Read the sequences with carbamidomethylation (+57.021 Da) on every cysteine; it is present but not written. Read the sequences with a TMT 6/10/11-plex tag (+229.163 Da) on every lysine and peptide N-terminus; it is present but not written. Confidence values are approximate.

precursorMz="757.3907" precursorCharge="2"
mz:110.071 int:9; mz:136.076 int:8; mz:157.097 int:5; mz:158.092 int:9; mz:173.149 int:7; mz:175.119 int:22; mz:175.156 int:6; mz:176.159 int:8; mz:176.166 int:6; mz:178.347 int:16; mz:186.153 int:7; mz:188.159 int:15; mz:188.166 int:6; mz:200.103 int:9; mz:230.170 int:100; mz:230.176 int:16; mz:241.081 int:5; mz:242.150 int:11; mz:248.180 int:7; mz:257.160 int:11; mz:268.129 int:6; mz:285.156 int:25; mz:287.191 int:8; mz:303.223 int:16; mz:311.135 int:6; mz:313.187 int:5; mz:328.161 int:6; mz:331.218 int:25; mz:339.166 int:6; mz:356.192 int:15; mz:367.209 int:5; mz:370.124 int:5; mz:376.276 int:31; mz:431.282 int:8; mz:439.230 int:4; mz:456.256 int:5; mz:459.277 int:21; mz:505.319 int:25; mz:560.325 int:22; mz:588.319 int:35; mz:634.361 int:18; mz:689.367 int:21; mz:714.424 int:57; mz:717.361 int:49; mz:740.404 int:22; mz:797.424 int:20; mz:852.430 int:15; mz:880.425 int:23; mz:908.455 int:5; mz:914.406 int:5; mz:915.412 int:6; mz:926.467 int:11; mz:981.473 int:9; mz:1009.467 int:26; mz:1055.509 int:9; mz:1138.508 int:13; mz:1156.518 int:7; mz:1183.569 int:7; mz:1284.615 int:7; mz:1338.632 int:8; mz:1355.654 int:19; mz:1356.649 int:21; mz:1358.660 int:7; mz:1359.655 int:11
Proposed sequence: TQEEYEEK [firm, 99%]
Modifications: only the fixed ones
Molecular formula: C60[13C]8H106N12[15N]2O24
Intensity explained: 54%
Backbone bonds with an ion: 7 of 7
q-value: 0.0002
Protein match: Versican core protein (Vcan, Q62059)
Position in protein: 2721-2728
Organism: Mus musculus
Order not shown by the fragments: none
Explained peaks:
ion	m/z
y1	376.276
y2	505.319
y3	634.361
y4	797.424
y5	926.467
y6	1055.509
y7	1183.569
b1	331.218
b2	459.277
b3	588.319
b4	717.361
b5	880.425
b6	1009.467
b7	1138.508
y5-H2O	908.455
a1	303.223
a2	431.282
a3	560.325
a4	689.367
a5	852.430
a6	981.473
immonium Y	136.076
whole tag	230.170

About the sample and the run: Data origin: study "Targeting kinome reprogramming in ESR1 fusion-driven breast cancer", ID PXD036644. Organisms in this study: Homo sapiens and Mus musculus. The digesting enzyme was trypsin. Fragment spectra were generated by HCD and measured on LTQ Orbitrap.